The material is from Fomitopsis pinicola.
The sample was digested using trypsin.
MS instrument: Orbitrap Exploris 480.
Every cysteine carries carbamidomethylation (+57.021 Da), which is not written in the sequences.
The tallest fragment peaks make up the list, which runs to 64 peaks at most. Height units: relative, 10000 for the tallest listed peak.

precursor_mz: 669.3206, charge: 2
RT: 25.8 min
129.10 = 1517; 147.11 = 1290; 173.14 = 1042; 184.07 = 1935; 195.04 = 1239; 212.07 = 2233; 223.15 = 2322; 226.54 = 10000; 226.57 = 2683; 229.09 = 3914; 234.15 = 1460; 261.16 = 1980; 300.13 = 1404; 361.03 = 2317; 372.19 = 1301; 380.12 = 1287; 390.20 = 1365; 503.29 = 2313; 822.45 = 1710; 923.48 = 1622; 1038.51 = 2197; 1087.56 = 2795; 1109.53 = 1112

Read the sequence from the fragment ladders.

Given a precursor m/z of 669.3206 and a charge of 2+, the neutral mass equals 1336.627 Da.

y series, read from the C-terminus, starting from water plus a proton (19.018):
y1 147.11: +128.09 = K
y2 261.16: +114.05 = N
y3 390.20: +129.04 = E
y4 503.29: +113.09 = L/I
y 822.45: +319.16 = a gap that could be R + Y
y 923.48: +101.03 = T
y 1038.51: +115.03 = D
y 1109.53: +71.02 = A
The gap from the last y ion to the whole peptide (MH+) is 228.10, which corresponds to a gap that could be D + L/I, or E + V, or M + P, or N + N

b series, N-terminal end first, starting from the mass of a proton (1.007):
b2 229.09: +228.08 = a gap that could be M + P, or N + N
b3 300.13: +71.04 = A

Putting the steps together: [228.08 Da]ADT[319.16 Da]LENK. This is not a full sequence. L is written for L/I.

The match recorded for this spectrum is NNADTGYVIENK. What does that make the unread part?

NN weighs 228.086, for the gap of 228.08.
GYV weighs 319.153, for the gap of 319.16.
The peptide's calculated mass is 1336.626 Da.

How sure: 99%
Interpreted peaks: 129.10 (y(1)-H2O) | 147.11 (y(1)) | 212.07 (b(2)-NH3) | 229.09 (b(2)) | 261.16 (y(2)) | 300.13 (b(3)) | 372.19 (y(3)-H2O) | 390.20 (y(3)) | 503.29 (y(4)) | 822.45 (y(7)) | 923.48 (y(8)) | 1038.51 (y(9)) | 1109.53 (y(10))